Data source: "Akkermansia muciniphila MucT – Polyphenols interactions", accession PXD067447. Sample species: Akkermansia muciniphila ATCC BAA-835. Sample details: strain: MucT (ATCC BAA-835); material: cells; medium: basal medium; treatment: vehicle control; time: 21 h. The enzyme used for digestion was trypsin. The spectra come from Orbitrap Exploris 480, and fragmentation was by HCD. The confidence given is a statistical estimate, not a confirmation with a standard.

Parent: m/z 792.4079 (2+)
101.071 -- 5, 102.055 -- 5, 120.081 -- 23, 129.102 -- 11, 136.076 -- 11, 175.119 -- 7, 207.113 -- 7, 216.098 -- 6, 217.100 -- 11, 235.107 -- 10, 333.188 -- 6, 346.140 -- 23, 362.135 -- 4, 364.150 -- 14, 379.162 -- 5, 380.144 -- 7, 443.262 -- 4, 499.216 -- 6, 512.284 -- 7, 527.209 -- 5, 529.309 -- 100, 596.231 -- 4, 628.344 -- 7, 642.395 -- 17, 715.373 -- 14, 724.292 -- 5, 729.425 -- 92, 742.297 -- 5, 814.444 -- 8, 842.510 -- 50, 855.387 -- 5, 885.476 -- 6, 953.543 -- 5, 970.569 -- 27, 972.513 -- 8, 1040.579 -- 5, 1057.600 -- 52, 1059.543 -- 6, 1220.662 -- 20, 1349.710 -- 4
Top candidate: FSEYSQISIPVTGR [0.99]
Modified residues: none; Elemental formula: C71H110N18O23; Calculated mass: 1582.7991 Da; Intensity explained: 90%; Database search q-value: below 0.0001; Taxon: Akkermansia muciniphila
Fragment ions: 175.119 [y1], 333.188 [y3], 529.309 [y5], 642.395 [y6], 729.425 [y7], 842.510 [y8], 970.569 [y9], 1057.600 [y10], 1220.662 [y11], 1349.710 [y12], 235.107 [b2], 364.150 [b3], 527.209 [b4], 742.297 [b6], 855.387 [b7], 512.284 [y5-NH3], 953.543 [y9-NH3], 1040.579 [y10-NH3], 217.100 [b2-H2O], 346.140 [b3-H2O], 596.231 [b5-H2O], 724.292 [b6-H2O], 207.113 [a2], 499.216 [a4], 216.098 [SQ internal], 362.135 [SEY-H2O internal], 379.162 [YSQ internal], 380.144 [SEY internal], 101.071 [immonium Q], 102.055 [immonium E], 120.081 [immonium F], 136.076 [immonium Y]
Further peaks fit a co-eluting peptide: FDFNSSAVSPDQLR (2+), giving 628.344 [y5], 715.373 [y6], 814.444 [y7], 885.476 [y8], 972.513 [y9], 1059.543 [y10]